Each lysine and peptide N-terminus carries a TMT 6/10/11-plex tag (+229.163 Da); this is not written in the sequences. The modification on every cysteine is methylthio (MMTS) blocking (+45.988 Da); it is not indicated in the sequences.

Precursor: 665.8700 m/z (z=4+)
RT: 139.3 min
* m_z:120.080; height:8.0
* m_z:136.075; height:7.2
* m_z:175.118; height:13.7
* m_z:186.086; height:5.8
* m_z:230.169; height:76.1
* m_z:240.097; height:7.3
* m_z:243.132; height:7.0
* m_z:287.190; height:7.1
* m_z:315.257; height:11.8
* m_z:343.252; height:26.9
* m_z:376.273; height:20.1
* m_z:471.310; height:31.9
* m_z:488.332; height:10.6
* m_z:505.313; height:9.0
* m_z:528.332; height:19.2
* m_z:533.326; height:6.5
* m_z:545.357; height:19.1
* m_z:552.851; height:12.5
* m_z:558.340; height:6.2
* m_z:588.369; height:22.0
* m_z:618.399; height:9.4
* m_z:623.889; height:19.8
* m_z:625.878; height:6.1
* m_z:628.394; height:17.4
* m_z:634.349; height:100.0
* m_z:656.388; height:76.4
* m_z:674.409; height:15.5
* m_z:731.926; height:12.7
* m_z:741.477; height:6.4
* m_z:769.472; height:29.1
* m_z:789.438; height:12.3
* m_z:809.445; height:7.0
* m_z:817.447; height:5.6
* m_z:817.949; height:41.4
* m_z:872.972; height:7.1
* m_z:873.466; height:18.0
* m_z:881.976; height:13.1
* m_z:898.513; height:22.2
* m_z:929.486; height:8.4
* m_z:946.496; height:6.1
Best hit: LQGQLEQGDDTAAEKLEK
Conf.: 0.99
Explained intensity: 74%
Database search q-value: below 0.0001
Order not fixed by the main ion series: none
Assignments: 186.086: int. QG | 230.169: tag ion | 243.132: int. LE | 315.257: a1+ | 343.252: b1+ | 376.273: y1+ | 471.310: b2+ | 488.332: y4++ | 505.313: y2+ | 528.332: b3+ | 552.851: y5++ | 558.340: int. AEK | 588.369: y6++ | 618.399: y3+ | 623.889: y7++ | 628.394: a4+ | 656.388: b4+ | 674.409: y8++ | 731.926: y9++ | 741.477: a5+ | 769.472: b5+ | 789.438: y10++ | 817.949: y11++ | 872.972: y12-H2O++ | 873.466: y12-NH3++ | 881.976: y12++ | 898.513: b6+ | 946.496: y13++

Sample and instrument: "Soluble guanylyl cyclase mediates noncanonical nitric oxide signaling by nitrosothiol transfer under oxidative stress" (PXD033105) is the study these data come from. The study covers Mus musculus and Rattus norvegicus. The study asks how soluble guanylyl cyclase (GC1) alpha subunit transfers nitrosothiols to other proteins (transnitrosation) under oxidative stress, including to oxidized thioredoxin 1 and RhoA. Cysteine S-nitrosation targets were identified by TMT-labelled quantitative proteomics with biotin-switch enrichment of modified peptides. Enzyme: trypsin. Note that the instrument was Q Exactive HF.